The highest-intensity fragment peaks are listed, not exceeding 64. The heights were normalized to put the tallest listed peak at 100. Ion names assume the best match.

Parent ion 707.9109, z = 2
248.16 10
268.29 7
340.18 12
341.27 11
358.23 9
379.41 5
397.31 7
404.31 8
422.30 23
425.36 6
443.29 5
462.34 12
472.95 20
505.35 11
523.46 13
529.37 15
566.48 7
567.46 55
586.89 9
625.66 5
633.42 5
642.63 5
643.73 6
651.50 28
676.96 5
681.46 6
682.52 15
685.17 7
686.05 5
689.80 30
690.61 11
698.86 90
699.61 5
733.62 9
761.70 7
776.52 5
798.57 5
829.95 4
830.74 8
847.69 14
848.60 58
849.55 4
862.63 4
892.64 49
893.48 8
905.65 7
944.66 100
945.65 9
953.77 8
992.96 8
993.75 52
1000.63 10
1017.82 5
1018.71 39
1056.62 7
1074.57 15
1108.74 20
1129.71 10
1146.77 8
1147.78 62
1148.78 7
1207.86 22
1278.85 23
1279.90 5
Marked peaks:
- 268.29: y2
- 379.41: y3-H2O
- 397.31: y3
- 404.31: b4-H2O
- 422.30: b4
- 505.35: b5-H2O
- 523.46: b5
- 567.46: y5
- 682.52: y6
- 698.86: precursor-H2O++
- 733.62: b7
- 848.60: b8
- 849.55: b8 iso1
- 892.64: y8
- 893.48: y8 iso1
- 905.65: b9
- 993.75: y9
- 1000.63: b10-H2O
- 1018.71: b10
- 1108.74: y10
- 1129.71: b11-H2O
- 1147.78: b11
- 1148.78: b11 iso1
- 1207.86: y11
- 1278.85: y12
- 1279.90: y12 iso1
Peptide candidates:
  K[Label:13C(6)15N(2)]AVDTPIDGIEK[Label:13C(6)15N(2)]L	confident, 99%
Mods: a heavy SILAC label on K1 and a heavy SILAC label on K12
Chemical formula: C50[13C]12H107N11[15N]4O21
Theoretical neutral mass: 1413.8050 Da
Mass error: +1.6 ppm
Explained intensity: 58%
Backbone bonds with an ion: 10 of 12
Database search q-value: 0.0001
From protein: Uncharacterized protein (NWMN_0115, A0A0H3K6D1)
Species: Staphylococcus aureus
Observed mass: 1413.807 Da
Residues the ladder does not order: P6-I7, K12-L13

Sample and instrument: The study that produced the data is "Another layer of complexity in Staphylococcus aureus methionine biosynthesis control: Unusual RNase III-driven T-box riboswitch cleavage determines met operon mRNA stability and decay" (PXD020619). Organism of origin: Staphylococcus aureus subsp. aureus str. Newman. Enzymatic digestion was performed using trypsin. Method used for fragmentation: CID. Fragment tolerance: 0.5 m/z.